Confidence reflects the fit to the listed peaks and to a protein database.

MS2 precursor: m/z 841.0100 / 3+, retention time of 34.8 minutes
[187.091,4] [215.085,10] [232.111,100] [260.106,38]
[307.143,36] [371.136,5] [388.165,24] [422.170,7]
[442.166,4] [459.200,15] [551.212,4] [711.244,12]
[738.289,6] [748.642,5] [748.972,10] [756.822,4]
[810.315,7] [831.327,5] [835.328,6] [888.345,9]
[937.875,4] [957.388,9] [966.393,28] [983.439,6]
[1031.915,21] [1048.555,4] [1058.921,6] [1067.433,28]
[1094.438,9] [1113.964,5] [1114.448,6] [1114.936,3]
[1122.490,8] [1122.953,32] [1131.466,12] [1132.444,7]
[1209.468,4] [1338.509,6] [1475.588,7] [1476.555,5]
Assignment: C(cam)VQAMGVNWHEDHFVC(cam)EDC(cam)K
Confidence: 99%
Alternative assignments: n/a
Monoisotopic mass: 2520.0079 Da
Precursor error: +0.1 ppm
Matched intensity: 83%
Source protein: LIM zinc-binding domain-containing protein (PSYICH_LOCUS11927, A0A9P0CZL9)
Order not shown by the fragments: C1-V2, C19-K20
Explained peaks: 307.143 [y2+] | 422.170 [y3+] | 551.212 [y4+] | 711.244 [y5+] | 810.315 [y6+] | 957.388 [y7+] | 1094.438 [y8+] | 1209.468 [y9+] | 1338.509 [y10+] | 738.289 [y11++] | 831.327 [y12++] | 888.345 [y13++] | 937.875 [y14++] | 966.393 [y15++] | 1031.915 [y16++] | 1067.433 [y17++] | 1131.466 [y18++] | 260.106 [b2+] | 388.165 [b3+] | 459.200 [b4+] | 1058.921 [y17-NH3++] | 1122.953 [y18-NH3++] | 371.136 [b3-NH3+] | 232.111 [a2+] | 835.328 [parent-NH3+++]

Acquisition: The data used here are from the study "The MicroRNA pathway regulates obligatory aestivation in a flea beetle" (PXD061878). Organism(s): Psylliodes chrysocephalus. The sample: material: whole body, adult females (pool of 4). Protease: trypsin. Instrument: Q Exactive, HCD.